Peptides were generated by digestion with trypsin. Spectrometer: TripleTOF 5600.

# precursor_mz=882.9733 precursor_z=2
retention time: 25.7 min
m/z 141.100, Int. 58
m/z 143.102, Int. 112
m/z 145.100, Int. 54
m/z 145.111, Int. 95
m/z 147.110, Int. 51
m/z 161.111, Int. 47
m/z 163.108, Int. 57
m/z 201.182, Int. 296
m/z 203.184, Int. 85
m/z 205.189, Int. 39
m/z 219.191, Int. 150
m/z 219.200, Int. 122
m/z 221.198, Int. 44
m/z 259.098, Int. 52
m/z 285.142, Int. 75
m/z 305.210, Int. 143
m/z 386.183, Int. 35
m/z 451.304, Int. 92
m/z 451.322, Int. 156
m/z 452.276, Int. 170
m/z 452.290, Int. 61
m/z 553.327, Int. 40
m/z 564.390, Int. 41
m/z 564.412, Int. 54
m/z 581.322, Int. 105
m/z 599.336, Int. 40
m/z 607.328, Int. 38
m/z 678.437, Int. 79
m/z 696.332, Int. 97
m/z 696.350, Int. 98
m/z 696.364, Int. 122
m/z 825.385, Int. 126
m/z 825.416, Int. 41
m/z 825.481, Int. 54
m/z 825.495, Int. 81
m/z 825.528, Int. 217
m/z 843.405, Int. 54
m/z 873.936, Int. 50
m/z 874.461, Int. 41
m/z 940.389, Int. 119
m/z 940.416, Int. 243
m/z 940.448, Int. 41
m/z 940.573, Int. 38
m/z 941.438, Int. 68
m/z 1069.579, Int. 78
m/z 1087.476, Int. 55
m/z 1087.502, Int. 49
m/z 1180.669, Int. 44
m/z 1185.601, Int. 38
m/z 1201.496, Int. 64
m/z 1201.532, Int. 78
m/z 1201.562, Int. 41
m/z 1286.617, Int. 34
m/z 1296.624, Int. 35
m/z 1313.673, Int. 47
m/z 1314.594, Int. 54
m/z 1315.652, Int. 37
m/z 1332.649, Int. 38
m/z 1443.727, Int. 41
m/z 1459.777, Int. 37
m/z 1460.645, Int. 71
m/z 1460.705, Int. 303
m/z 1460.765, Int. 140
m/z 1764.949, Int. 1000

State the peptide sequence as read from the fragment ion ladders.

For precursor m/z 882.9733 and charge 2+: neutral mass 1763.932 Da.

y ions read from the C-terminal end; the starting point is water plus a proton (19.018):
y1 451.322: +432.304 = K(+304.21)
y2 564.412: +113.090 = L/I
y3 678.437: +114.025 = N
y 1069.579: +391.142 = unidentified residues
Delta mass, final y ion to intact peptide (MH+): 695.36 = unidentified residues

The b-ion series, read from the N-terminus, with a start of 1.007 (one proton):
b1 452.276: +451.269 = F with the terminal +304.21
b2 581.322: +129.046 = E
b3 696.350: +115.028 = D
b4 825.385: +129.035 = E
b5 940.416: +115.031 = a mass that would fit D
b6 1087.476: +147.060 = F
b7 1201.532: +114.056 = N
Gap between the last b ion and the whole peptide (MH+, less water): 545.40 = possibly K(+304.21) + L/I

Combined: (itraq8)-FEDE(115.031 Da)FNLK(itraq8). These steps give only the mass of each gap. Read L as L or I.

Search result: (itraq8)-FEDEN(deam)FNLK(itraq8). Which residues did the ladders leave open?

N(deam) weighs 115.027, for the gap of 115.031.
Calculated mass 1763.919 Da; observed 1763.932 Da.

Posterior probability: 0.99
Interpreted peaks:
451.322 → y1 +K(itraq8)
564.412 → y2 +L
678.437 → y3 +N
825.528 → y4 +F
1069.579 → y6 +EN(deam)
1313.673 → y8 +ED
452.276 → b1 +(itraq8)-F
581.322 → b2 +E
696.350 → b3 +D
825.385 → b4 +E
940.416 → b5 +N(deam)
1087.476 → b6 +F
1201.532 → b7 +N
1314.594 → b8 +L
1296.624 → b8-H2O
553.327 → a2
1286.617 → a8
874.461 → precursor-NH3^2
305.210 → cleaved tag